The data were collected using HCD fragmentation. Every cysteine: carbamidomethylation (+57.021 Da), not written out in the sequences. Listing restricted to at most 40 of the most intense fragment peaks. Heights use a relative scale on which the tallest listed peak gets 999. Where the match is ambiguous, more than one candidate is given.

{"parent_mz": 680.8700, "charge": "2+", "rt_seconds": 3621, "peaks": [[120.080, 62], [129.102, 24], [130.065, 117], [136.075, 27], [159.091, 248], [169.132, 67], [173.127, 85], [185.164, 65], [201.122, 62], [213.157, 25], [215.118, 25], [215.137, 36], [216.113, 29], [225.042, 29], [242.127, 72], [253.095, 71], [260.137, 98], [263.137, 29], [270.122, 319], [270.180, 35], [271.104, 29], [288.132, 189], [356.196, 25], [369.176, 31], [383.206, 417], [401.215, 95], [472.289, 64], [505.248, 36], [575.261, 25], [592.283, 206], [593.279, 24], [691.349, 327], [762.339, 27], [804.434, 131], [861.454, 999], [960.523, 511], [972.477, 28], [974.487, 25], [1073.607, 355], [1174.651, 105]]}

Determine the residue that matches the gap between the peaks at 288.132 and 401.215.
With a residue mass of 113.084, leucine or isoleucine (L/I) matches the gap of 113.083.

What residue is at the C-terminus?
R, arginine.

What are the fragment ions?
505.248 y4, 592.283 y5 +S, 691.349 y6 +V, 804.434 y7 +I, 861.454 y8 +G, 960.523 y9 +V, 1073.607 y10 +L, 1174.651 y11 +T, 288.132 b2 +WT, 401.215 b3 +L, 575.261 y5-NH3, 270.122 b2-H2O, 383.206 b3-H2O, 260.137 a2, 185.164 int(LV-CO), 213.157 int(LV), 215.137 int(TL), 270.180 int(LVG), 159.091 imm. W

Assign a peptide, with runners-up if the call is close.
WTLVGIVSWGSR, probability 99%

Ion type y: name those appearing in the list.
y4, y5, y6, y7, y8, y9, y10 and y11.